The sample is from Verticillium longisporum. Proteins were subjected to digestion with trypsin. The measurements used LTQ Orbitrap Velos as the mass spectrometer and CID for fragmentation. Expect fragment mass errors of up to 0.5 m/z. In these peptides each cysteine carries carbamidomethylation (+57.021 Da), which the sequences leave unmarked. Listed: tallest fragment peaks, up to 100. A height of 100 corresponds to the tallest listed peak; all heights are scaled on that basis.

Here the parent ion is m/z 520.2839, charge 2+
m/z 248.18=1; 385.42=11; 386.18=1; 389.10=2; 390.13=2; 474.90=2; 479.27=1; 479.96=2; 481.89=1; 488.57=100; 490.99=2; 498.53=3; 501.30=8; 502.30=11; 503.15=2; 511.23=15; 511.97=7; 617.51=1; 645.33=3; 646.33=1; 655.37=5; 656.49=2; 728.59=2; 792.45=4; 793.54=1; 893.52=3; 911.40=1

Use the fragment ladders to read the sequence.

The precursor sits at m/z 520.2839 with charge 2+, so the neutral mass is 1038.553 Da.

b-ion series, N-terminus onward, starting at 1.007 (a proton):
b? 385.42: +384.41 = a gap of unknown composition
b? 498.53: +113.11 = L/I
b? 645.33: +146.80 = F
b? 792.45: +147.12 = a gap consistent with F, or M(+15.99)
b? 893.52: +101.07 = T
Mass difference, last b ion to MH+ minus H2O: 128.03 = K/Q

What the steps support is {384.41}LF{147.12}T(K/Q); they leave the rest open. Each L may be isoleucine.

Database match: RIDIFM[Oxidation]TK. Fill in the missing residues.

RID accounts for the 384.41 gap (calc. 384.212).
M[Oxidation] accounts for the 147.12 gap (calc. 147.035).
Total: 1038.553 Da calculated, 1038.553 Da from the precursor.

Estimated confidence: 99%
Fragment assignments:
248.18  y2
385.42  b3
498.53  b4
511.23  precursor-H2O^2
645.33  b5
646.33  b5 13C
655.37  y5
656.49  y5 13C
792.45  b6
793.54  b6 13C
893.52  b7